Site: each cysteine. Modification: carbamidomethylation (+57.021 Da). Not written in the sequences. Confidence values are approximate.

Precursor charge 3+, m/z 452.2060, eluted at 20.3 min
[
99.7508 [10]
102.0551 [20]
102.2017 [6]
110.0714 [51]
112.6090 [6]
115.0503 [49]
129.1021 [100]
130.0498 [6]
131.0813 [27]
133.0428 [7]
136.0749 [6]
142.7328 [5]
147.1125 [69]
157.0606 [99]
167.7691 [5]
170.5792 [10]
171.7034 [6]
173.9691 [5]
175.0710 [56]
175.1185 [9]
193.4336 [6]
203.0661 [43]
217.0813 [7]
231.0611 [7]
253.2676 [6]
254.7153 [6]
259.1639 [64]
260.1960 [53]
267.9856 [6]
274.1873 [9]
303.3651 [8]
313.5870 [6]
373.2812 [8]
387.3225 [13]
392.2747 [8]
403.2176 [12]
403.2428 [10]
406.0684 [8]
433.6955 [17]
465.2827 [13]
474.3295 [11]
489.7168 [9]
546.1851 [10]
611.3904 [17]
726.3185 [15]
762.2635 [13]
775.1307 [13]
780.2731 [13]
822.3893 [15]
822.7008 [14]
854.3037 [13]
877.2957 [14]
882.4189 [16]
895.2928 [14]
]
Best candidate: SDDECHHTIIK
Assignment confidence: very strong
Modifications: only the fixed ones
Formula: C55H87N17O21S
Calculated mass: 1353.5983 Da
Precursor error: -1.6 ppm
Backbone bonds with an ion: 6 of 10
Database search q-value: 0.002
Observed mass: 1353.596 Da
Fragment matches:
[
99.7508 [10] [unknown]
102.0551 [20] [immonium E]
102.2017 [6] [unknown]
110.0714 [51] [immonium H]
112.6090 [6] [unknown]
115.0503 [49] [unknown]
129.1021 [100] [y_1-H2O]
130.0498 [6] [unknown]
131.0813 [27] [unknown]
133.0428 [7] [immonium C(cam)]
136.0749 [6] [unknown]
142.7328 [5] [unknown]
147.1125 [69] [y_1]
157.0606 [99] [unknown]
167.7691 [5] [unknown]
170.5792 [10] [unknown]
171.7034 [6] [unknown]
173.9691 [5] [unknown]
175.0710 [56] [a_2]
175.1185 [9] [unknown]
193.4336 [6] [unknown]
203.0661 [43] [b_2]
217.0813 [7] [unknown]
231.0611 [7] [unknown]
253.2676 [6] [unknown]
254.7153 [6] [unknown]
259.1639 [64] [unknown]
260.1960 [53] [y_2]
267.9856 [6] [unknown]
274.1873 [9] [unknown]
303.3651 [8] [unknown]
313.5870 [6] [unknown]
373.2812 [8] [y_3]
387.3225 [13] [unknown]
392.2747 [8] [unknown]
403.2176 [12] [unknown]
403.2428 [10] [unknown]
406.0684 [8] [unknown]
433.6955 [17] [unknown]
465.2827 [13] [internal HTII]
474.3295 [11] [y_4]
489.7168 [9] [unknown]
546.1851 [10] [unknown]
611.3904 [17] [y_5]
726.3185 [15] [unknown]
762.2635 [13] [unknown]
775.1307 [13] [unknown]
780.2731 [13] [unknown]
822.3893 [15] [unknown]
822.7008 [14] [unknown]
854.3037 [13] [unknown]
877.2957 [14] [unknown]
882.4189 [16] [unknown]
895.2928 [14] [unknown]
]

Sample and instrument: Material from Schistosoma mansoni was analysed. Sample details: material: esophageal fragment of adult worm; time: adult, 45 days after mouse infection. The digestion used trypsin. The instrument in this experiment was Q Exactive HF.